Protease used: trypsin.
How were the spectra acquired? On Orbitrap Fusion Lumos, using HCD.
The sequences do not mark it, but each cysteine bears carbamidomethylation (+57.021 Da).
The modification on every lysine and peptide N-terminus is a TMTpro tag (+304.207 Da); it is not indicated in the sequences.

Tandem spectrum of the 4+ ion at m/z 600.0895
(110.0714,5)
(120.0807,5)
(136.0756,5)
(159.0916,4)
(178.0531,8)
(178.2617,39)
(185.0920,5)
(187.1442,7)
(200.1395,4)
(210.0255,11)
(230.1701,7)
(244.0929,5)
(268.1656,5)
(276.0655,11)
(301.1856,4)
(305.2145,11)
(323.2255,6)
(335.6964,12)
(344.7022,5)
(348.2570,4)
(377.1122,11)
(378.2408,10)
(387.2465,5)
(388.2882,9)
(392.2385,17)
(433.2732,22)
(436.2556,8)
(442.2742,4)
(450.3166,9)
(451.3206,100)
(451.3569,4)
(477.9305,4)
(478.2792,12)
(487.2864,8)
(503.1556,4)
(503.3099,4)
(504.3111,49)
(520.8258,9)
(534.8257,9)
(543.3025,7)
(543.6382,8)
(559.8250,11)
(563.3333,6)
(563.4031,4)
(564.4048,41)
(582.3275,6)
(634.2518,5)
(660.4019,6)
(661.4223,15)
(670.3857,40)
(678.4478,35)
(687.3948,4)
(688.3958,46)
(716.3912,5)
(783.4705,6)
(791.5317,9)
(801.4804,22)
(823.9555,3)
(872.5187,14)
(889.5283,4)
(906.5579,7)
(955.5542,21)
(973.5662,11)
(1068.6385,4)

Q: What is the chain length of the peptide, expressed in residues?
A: It has 17 residues.

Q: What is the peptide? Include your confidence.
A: QAPSIATIGSTCDLNLK
Conf.: 99%

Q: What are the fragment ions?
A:
* 185.09 = int PS
* 276.07 = int CD
* 305.21 = cleaved tag
* 377.11 = int TCD
* 433.27 = b1
* 451.32 = y1
* 487.29 = b2-NH3
* 504.31 = b2
* 564.40 = y2
* 660.40 = a4
* 661.42 = y3-NH3
* 670.39 = b4-H2O
* 678.45 = y3
* 688.40 = b4
* 783.47 = b5-H2O
* 791.53 = y4
* 801.48 = b5
* 872.52 = b6
* 889.53 = y5-NH3
* 906.56 = y5
* 955.55 = b7-H2O
* 973.57 = b7
* 1068.64 = b8-H2O